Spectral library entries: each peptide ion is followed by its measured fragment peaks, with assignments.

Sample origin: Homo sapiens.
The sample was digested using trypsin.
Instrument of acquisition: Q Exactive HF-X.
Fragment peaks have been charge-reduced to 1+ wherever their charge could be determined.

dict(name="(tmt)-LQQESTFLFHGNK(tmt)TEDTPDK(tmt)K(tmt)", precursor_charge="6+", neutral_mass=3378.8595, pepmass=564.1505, moz=np.array([101.0711,102.0552,110.0715,120.0811,136.0761,175.1194,214.6935,215.1399,221.1291,230.1709,248.1815,249.1241,313.7136,315.2602,317.2033,318.1456,329.6740,338.1874,343.2552,347.1928,360.2816,376.2767,393.7099,416.2636,445.2619,454.2594,471.3138,488.3383,489.3628,592.3308,599.3731,632.3381,649.3536,665.3834,666.8695,675.3682,689.3597,693.3789,733.5351,755.4069,778.4675,786.4128,806.4631,815.9376,887.4616,907.5101,945.6152,971.6438,1000.5432,1046.6633,1127.6075,1127.7688,1153.6798,1162.6842,1224.7170,1516.8243,1692.0092,1722.9034,1763.9843,1864.0911,1902.0502,1920.1055,2057.1646,2204.2317]), y=np.array([0.096,0.086,0.493,0.466,0.090,0.260,0.121,0.083,0.061,0.583,0.070,0.060,0.054,0.121,0.058,0.078,0.071,0.220,0.315,0.120,0.139,0.248,0.405,0.061,0.265,0.125,0.313,0.062,0.130,0.323,0.129,0.099,0.081,0.052,0.053,0.251,0.400,0.553,0.151,0.057,0.064,1.000,0.179,0.052,0.140,0.069,0.161,0.057,0.049,0.207,0.142,0.931,0.302,0.056,0.253,0.081,0.377,0.054,0.092,0.062,0.093,0.388,0.363,0.153]), annotation=["imm Q","imm E","imm H","imm F","","","","","","tag ion","","","","a1","","","","","b1","","","y1","","","","","b2","","","","b3","","","","","","","","y2","","","","","","","","y4","","","y5","","","","","","","","","","","","y11","y12","y13"])
Estimated confidence: 0.99

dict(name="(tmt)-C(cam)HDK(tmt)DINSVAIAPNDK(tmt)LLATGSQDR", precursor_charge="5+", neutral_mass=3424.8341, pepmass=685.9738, moz=np.array([175.1193,230.1708,301.2082,356.1939,472.3183,530.3145,562.2590,571.3857,601.3522,642.2881,663.3075,715.4396,734.3443,769.4783,797.4731,814.5077,847.4283,882.5624,927.5917,998.6302,1070.6427,1114.5737,1199.6635,1213.7172,1216.7260,1227.6580,1313.7057,1317.7721,1326.8160,1341.7012,1352.8329,1370.8427,1400.7377,1410.7223,1428.7332,1482.7870,1486.7710,1499.8070,1509.7896,1527.8042,1546.8431,1581.8196,1598.8398,1625.8741,1643.8954,1711.9246,1714.9323,1828.0168,1899.0546,1992.1124]), y=np.array([0.051,0.061,0.019,0.025,0.012,0.010,0.013,0.028,0.015,0.018,0.017,0.012,0.037,0.013,0.020,0.017,0.017,0.013,0.017,0.016,0.018,0.145,0.028,0.055,0.025,0.048,0.011,0.045,0.016,0.114,0.015,1.000,0.045,0.218,0.175,0.025,0.013,0.056,0.066,0.064,0.016,0.012,0.160,0.016,0.201,0.011,0.045,0.019,0.031,0.014]), annotation=["y1","tag ion","","","","","y5","","","b3","y6","","y7","","int(PNDK(tmt)L)","","y8","","","","","b5","a6","","","b6","a7","y10","","b7","","","a8","b8-H2O","b8","","","a9","b9-H2O","b9","y12","b10-NH3","b10","y13-H2O","y13","b11","y14","y15","y16",""])
Estimated confidence: 0.99

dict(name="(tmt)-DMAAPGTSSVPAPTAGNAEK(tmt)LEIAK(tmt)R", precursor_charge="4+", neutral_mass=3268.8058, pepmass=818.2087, moz=np.array([141.1025,155.0818,169.0975,171.0768,171.1132,175.1193,181.0975,199.1081,210.1242,228.1348,230.1708,238.1191,252.1350,256.1299,281.1256,307.1423,325.1531,345.1978,359.1358,376.1623,394.1732,412.1836,476.2383,519.2808,547.2756,590.3178,603.4158,618.3130,715.3655,716.4996,772.3875,827.4297,845.4402,855.4250,873.4360,924.4460,942.4565,960.4684,993.4677,1011.4780,1029.4895,1047.5002,1118.5739,1128.5577,1146.5682,1315.8850,1515.9653,1630.0099,1687.0317,1758.0679,1783.0364,1800.0493,1859.1165,1871.0911,1896.1349,1913.1455,1939.1476,1956.1692,1968.1407,2010.1840,2027.2065,2107.2371,2124.2593,2125.2622]), y=np.array([0.087,0.052,0.079,0.018,0.023,0.075,0.018,0.021,0.022,0.061,0.104,0.047,0.023,0.106,0.017,0.072,0.046,0.035,0.033,0.023,0.071,0.038,0.056,0.021,0.199,0.055,0.018,0.835,0.025,0.052,0.106,0.035,0.027,0.030,0.088,0.033,0.057,0.028,0.061,0.053,0.149,0.093,0.018,0.020,0.040,0.054,0.030,0.021,0.092,0.088,0.022,0.120,0.077,0.019,0.021,0.020,0.112,1.000,0.112,0.019,0.125,0.095,0.144,0.612]), annotation=["int(AP-CO)","int(PG)","int(AP)","","int(PT-CO)","y1","int(PT-H2O)","int(PT)","","","tag ion","int(PGT-H2O)","","int(PGT)","","","","b1","","","","","b2","a3","b3","a4","y3","b4","b5","y4","b6","","a7","b7-H2O","b7","","b8-H2O","b8","","","b9-H2O","b9","a10","b10-H2O","b10","y7","y9","y10","y11","y12","","","y13","","","","y14-NH3","y14","","y15-NH3","y15","y16-NH3","y16",""])
Estimated confidence: 0.99

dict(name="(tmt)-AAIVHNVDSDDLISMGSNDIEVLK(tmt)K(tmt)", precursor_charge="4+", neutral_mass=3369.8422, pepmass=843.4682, moz=np.array([110.0715,120.0810,136.0760,155.1263,156.1235,173.1501,175.1194,176.1602,186.1242,201.1239,214.1191,230.1709,248.1814,252.1097,288.2039,301.2444,318.0941,329.2398,372.2452,376.2767,433.1212,485.3297,584.3986,693.4630,721.4576,733.5357,807.5053,835.5011,846.6205,906.5745,934.5696,945.6901,980.7800,980.9803,981.1808,981.3798,1049.5966,1074.7318,1136.6293,1187.8160,1251.6569,1302.8440,1349.6602,1366.6844,1416.8857,1451.7737,1479.7668,1503.9196,1537.8573,1560.9399,1622.8890,1691.9817,1779.0148,1863.0153,1892.1003,2464.4658,2519.4868,2527.9966,3192.9763,3363.0183,3496.0889,3517.1362,4740.7397,4744.7446]), y=np.array([0.624,0.176,0.075,0.070,0.058,0.075,0.213,0.059,0.068,0.066,0.054,0.966,0.081,0.088,0.269,0.064,0.072,0.100,0.149,0.269,0.068,0.377,0.703,0.060,0.648,0.126,0.066,0.965,0.130,0.095,0.269,0.138,0.074,0.054,0.071,0.069,0.323,0.164,0.057,0.276,0.167,0.060,0.167,1.000,0.065,0.069,0.150,0.083,0.408,0.356,0.066,0.183,0.513,0.059,0.151,0.106,0.069,0.192,0.087,0.075,0.053,0.105,0.057,0.060]), annotation=["imm H","","","","","","","","int(NV-CO)","int(IS)","int(NV)","tag ion","","int(HN)","","","int(DSD)","","b2","y1","int(DSDD)","b3","b4","a5","b5","y2","a6","b6","y3","a7","b7","y4","","","","","b8","y5","b9","y6","b10","y7","b11-NH3","b11","y8","a12","b12","y9","","y10","","y11","y12","","y13","","","","","","","","",""])
Estimated confidence: 0.99

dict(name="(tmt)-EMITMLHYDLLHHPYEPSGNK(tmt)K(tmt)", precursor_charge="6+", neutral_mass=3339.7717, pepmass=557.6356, moz=np.array([102.0553,104.0531,110.0716,120.0812,136.0762,157.0977,175.1196,201.1241,214.2601,225.0990,229.1192,230.1711,233.1293,235.1198,251.1513,253.0942,261.1245,275.1262,288.2040,331.2189,359.2139,376.2769,380.1727,390.1675,462.2601,490.2548,603.3418,642.3264,691.7571,704.3869,733.5367,745.3944,835.4280,847.5797,904.6008,921.6109,931.5617,948.5120,973.6144,991.6331,1001.6185,1070.6735,1085.5706,1088.6864,1114.6108,1123.6711,1199.7181,1215.7021,1271.7419,1363.6628,1459.8335,1476.7465,1477.8474,1482.8208,1514.9282,1589.8328,1598.8512,1726.8912,1735.9091,1785.0560,1788.0677,1942.1820,2074.2598,2229.3745]), y=np.array([0.065,0.087,1.000,0.087,0.113,0.057,0.112,0.327,0.045,0.075,0.050,0.412,0.147,0.050,0.047,0.054,0.093,0.064,0.236,0.078,0.316,0.124,0.044,0.048,0.060,0.322,0.069,0.057,0.049,0.105,0.053,0.052,0.090,0.073,0.339,0.152,0.051,0.102,0.042,0.361,0.093,0.052,0.080,0.484,0.150,0.054,0.110,0.126,0.056,0.310,0.083,0.140,0.130,0.070,0.060,0.072,0.159,0.047,0.066,0.051,0.045,0.319,0.106,0.640]), annotation=["imm E","imm M","imm H","","imm Y","","","int(DL-CO)","","","int(DL)","tag ion","int(PY-CO)","int(HP)","int(LH)","","int(PY)","int(HH)","","y5 3+","b1","y1","","int(PYE)","a2","b2","b3","","","b4","y2","","b5","y3","y4","","","b6","y5-H2O","y5","","y6-H2O","b7","y6","","","y7-H2O","","","b9","y9-H2O","b10","y9","","","b11","","b12","","","","","",""])
Estimated confidence: 0.99